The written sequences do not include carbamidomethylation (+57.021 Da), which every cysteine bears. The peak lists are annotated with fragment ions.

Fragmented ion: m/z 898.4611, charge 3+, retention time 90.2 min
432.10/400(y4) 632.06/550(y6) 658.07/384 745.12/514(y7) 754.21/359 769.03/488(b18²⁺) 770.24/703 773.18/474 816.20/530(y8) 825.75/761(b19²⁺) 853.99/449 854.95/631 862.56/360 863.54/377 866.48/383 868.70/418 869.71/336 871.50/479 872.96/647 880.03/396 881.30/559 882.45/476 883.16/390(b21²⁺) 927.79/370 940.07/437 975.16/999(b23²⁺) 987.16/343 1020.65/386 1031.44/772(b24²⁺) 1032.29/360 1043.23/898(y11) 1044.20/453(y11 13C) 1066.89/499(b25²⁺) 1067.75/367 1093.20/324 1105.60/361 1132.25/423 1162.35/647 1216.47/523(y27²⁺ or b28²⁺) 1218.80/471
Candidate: FGGM[Oxidation]GM[Oxidation]GTGLAVGAVAGALGGLALAEGIDK (60%)
Measured neutral mass: 2692.361 Da

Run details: Digestion was done with trypsin. The fragmentation method was CID. The fragment scans are low resolution (about ±0.5 m/z).